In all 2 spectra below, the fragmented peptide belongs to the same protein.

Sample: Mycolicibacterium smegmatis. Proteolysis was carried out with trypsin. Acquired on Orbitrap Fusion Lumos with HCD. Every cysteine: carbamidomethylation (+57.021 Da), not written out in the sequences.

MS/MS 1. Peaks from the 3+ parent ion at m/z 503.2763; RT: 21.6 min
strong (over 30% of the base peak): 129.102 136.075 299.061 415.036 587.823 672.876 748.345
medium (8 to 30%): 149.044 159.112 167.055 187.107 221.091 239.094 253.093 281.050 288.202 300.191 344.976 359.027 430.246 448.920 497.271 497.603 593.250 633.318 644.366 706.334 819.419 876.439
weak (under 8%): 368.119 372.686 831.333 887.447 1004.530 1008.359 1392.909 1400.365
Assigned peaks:
- y2 +LR, 288.202
- y5 +DTE, 633.318
- y6 +D, 748.345
- y7 +K, 876.439
- y8 +K, 1004.530
- y10²⁺ +GL, 587.823
- y11²⁺ +I, 644.366
- y12²⁺ +G, 672.876
- y12³⁺, 448.920
- b2 +YG, 221.091
- p-H2O³⁺, 497.271
- p-NH3³⁺, 497.603
- imm Y, 136.075
Matches:
1. YGIGLKKDDTELR - firm
Looks chimeric with: SVLISDSER (2+), giving b2 187.107, b3 300.191, y5 593.250, y6 706.334, y7 819.419

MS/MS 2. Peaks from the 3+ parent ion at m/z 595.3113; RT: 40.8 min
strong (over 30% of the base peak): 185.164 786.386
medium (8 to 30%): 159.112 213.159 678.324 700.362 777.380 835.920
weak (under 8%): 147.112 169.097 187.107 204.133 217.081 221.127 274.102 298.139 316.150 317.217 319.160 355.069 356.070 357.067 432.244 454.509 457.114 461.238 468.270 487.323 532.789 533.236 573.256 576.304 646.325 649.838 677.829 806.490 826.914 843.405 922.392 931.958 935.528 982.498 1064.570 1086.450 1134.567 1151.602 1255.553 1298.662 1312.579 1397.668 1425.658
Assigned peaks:
- y1 +K, 147.112
- y3 +GL, 317.217
- y3²⁺, 159.112
- y5 +GI, 487.323
- y7 +RY, 806.490
- y8 +E, 935.528
- y8²⁺, 468.270
- y9 +E, 1064.570
- y9²⁺, 532.789
- y10 +S, 1151.602
- y10²⁺, 576.304
- y11 +F, 1298.662
- y11²⁺, 649.838
- y12²⁺ +T, 700.362
- y14²⁺ +GD, 786.386
- y15²⁺ +V, 835.920
- b2 +LV, 213.159
- y10-NH3, 1134.567
- y14-H2O²⁺, 777.380
- y15-H2O²⁺, 826.914
- a2, 185.164
- int DT, 217.081
- int GDT, 274.102
Matches:
1. LVGDTFSEERYGIGLK - firm

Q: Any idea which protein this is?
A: Glutamate binding protein (MSMEG_2727, A0QVX3).

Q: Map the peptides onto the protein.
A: LVGDTFSEERYGIGLK (211-226), YGIGLKKDDTELR (221-233).

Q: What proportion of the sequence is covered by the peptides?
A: 23 of 273 amino acid residues (8%).